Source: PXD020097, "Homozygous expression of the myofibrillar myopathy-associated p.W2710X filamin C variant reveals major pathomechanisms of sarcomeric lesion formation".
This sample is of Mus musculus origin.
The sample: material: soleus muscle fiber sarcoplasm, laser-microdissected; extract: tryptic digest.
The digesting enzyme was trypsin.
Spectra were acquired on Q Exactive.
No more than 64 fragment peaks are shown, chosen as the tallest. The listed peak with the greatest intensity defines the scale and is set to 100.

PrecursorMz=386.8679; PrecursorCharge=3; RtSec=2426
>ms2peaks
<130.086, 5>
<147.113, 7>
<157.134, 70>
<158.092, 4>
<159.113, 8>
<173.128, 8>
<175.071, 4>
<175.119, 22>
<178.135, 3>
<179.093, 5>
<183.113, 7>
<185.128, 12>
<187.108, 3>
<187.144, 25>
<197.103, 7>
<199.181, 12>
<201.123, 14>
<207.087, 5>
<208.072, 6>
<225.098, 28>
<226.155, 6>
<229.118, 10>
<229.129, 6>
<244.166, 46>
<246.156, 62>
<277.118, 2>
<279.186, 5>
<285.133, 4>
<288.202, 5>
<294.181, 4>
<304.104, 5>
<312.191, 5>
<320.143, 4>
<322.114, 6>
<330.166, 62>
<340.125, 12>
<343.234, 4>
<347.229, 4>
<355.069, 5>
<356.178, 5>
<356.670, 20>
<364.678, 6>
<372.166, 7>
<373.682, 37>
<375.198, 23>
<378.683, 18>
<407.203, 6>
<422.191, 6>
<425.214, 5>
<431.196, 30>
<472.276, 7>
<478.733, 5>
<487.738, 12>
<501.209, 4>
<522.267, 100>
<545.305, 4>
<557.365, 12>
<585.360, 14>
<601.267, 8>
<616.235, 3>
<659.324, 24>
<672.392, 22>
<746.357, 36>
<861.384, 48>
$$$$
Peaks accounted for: 157.134 a2 | 158.092 y1-NH3 | 175.119 y1 | 185.128 b2 | 197.103 internal-SH-CO | 201.123 internal-ID-CO | 207.087 internal-SH-H2O | 225.098 internal-SH | 229.118 internal-ID | 229.129 y2-NH3 | 246.156 y2 | 277.118 internal-FE | 285.133 internal-HF | 322.114 internal-DSH-H2O | 330.166 y5(2+) | 340.125 internal-DSH | 364.678 y6-H2O(2+) | 372.166 internal-SHF | 373.682 y6(2+) | 375.198 y3 | 422.191 y7-H2O(2+) | 431.196 y7(2+) | 478.733 y8-H2O(2+) | 487.738 y8(2+) | 501.209 internal-SHFE | 522.267 y4 | 659.324 y5 | 746.357 y6 | 861.384 y7
Peptide candidates:
1. ALIDSHFEAR (very high, 99%)
PTMs: none
Chemical formula: C51H79N15O16
Error: -0.9 ppm
Bonds covered: 8 of 9
Protein match: Troponin T, fast skeletal muscle (Tnnt3, Q9QZ47)
Measured neutral mass: 1157.582 Da
Cleavage: one end was not made by the enzyme
Order not fixed by the main ion series: A1-L2